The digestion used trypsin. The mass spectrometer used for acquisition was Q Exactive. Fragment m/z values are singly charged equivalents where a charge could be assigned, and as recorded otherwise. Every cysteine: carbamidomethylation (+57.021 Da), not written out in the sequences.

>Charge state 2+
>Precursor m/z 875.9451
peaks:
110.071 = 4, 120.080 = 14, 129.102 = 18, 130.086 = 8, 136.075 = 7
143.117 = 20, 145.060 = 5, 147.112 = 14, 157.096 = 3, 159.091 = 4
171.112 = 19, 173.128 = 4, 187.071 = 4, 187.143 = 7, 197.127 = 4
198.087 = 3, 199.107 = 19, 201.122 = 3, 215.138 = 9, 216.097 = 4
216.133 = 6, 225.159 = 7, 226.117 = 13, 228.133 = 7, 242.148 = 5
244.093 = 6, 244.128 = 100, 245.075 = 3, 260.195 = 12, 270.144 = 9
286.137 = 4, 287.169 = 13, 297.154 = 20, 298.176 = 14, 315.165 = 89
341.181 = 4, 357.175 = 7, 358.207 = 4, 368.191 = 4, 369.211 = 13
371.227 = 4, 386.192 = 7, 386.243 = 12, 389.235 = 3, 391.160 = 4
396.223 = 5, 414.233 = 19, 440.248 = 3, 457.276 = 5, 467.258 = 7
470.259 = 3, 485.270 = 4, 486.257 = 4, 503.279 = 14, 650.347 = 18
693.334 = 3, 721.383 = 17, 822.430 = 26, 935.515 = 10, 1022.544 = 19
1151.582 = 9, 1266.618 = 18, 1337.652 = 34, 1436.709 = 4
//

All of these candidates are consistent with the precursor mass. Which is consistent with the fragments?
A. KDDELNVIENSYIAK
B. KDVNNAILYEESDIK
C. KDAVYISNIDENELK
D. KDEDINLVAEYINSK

C

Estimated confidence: 95%
Ion assignments: 129.10 [y1-H2O+], 130.09 [y1-NH3+], 136.08 [imm Y], 143.12 [internal AV-CO], 147.11 [y1+], 171.11 [internal AV], 173.13 [internal IS-CO], 187.07 [internal DA], 201.12 [internal IS], 216.10 [internal EN-CO], 216.13 [a2+], 226.12 [b2-H2O+], 228.13 [internal NI], 244.09 [internal EN], 244.13 [b2+], 245.08 [internal DE], 260.20 [y2+], 286.14 [internal DAV], 287.17 [a3+], 297.15 [b3-H2O+], 315.17 [b3+], 357.18 [internal NEL], 371.23 [y3-H2O+], 389.24 [y3+], 396.22 [b4-H2O+], 414.23 [b4+], 485.27 [y4-H2O+], 486.26 [y4-NH3+], 503.28 [y4+], 1337.65 [y11+], 1436.71 [y12+]